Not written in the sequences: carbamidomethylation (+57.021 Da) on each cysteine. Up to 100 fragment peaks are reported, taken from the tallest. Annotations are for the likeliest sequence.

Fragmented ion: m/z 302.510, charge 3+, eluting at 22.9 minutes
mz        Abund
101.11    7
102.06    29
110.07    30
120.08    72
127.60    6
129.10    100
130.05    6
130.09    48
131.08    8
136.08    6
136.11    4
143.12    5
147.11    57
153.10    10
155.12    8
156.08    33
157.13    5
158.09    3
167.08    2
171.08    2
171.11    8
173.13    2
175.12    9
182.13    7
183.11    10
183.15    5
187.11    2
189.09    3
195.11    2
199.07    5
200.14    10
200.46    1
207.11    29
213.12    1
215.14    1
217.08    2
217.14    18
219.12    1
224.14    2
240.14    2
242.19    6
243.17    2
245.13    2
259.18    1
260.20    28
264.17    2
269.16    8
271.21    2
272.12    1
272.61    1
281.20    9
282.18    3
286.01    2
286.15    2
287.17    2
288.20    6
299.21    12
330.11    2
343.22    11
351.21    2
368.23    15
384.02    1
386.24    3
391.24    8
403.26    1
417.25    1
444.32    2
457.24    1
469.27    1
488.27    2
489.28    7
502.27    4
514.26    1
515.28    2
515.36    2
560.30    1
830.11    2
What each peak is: 147.11 (y1), 260.20 (y2), 391.24 (y3), 200.14 (b2), 299.21 (b3), 386.24 (b4), 515.28 (b5), 129.10 (y1-H2O), 130.09 (y1-NH3), 242.19 (y2-H2O), 243.17 (y2-NH3), 502.27 (y4-H2O), 182.13 (b2-H2O), 183.11 (b2-NH3), 281.20 (b3-H2O), 282.18 (b3-NH3), 368.23 (b4-H2O), 101.11 (a1), 271.21 (a3), 102.06 (immonium E)
Putative IDs:
1. KAVSEMLK 99%
Molecular formula: C39H72N10O12S
Calculated mass: 904.5052 Da
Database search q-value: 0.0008
Observed mass: 904.508 Da

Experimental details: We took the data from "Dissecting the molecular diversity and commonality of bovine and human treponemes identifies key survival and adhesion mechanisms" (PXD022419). Sample details: material: cell pellet. Proteins were cut into peptides with trypsin. Mass spectrometer used: Q Exactive.